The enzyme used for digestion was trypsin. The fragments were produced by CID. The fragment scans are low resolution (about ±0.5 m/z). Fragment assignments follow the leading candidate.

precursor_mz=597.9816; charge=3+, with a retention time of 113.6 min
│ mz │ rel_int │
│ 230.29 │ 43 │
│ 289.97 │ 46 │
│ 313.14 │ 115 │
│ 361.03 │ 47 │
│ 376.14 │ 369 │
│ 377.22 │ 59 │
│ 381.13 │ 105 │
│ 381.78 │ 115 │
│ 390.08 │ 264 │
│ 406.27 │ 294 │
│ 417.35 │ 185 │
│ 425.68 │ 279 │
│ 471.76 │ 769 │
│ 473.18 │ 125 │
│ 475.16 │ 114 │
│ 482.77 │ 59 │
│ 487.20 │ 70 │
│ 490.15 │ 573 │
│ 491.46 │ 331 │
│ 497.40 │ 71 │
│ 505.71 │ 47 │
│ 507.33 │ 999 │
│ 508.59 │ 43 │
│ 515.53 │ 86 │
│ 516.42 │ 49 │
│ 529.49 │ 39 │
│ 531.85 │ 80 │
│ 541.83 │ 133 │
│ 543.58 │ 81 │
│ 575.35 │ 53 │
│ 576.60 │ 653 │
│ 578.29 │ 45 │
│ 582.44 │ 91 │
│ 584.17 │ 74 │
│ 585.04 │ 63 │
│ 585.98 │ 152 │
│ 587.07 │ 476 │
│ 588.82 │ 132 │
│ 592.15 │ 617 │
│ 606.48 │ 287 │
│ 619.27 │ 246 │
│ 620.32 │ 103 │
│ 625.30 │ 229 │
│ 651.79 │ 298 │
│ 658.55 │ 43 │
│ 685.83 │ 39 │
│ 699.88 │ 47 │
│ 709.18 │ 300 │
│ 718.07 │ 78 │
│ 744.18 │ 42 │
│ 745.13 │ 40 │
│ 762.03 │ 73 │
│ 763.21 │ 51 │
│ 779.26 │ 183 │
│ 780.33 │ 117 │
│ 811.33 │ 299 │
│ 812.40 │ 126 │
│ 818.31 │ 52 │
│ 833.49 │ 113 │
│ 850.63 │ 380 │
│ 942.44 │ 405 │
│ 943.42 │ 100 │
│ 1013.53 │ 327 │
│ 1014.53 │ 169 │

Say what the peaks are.
376.14: y1; 490.15: y2; 619.27: y3; 779.26: y4; 390.08: y4^2+; 425.68: y5^2+; 491.46: y6^2+; 584.17: y7^2+; 497.40: b3; 625.30: b4; 811.33: b5; 406.27: b5^2+; 942.44: b6; 471.76: b6^2+; 1013.53: b7; 507.33: b7^2+; 587.07: b8^2+; 651.79: b9^2+; 709.18: b10^2+; 473.18: y2-NH3; 575.35: y7-H2O^2+; 578.29: b8-H2O^2+; 699.88: b10-H2O^2+; 592.15: precursor-H2O^3+; 377.22: y1 isotope; 620.32: y3 isotope; 780.33: y4 isotope; 812.40: b5 isotope; 943.42: b6 isotope; 1014.53: b7 isotope

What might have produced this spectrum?
(tmt)-GPIQWMAC(cam)ENK(tmt)
Conf.: 99%

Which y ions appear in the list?
y1, y2, y3, y4, y5, y6 and y7.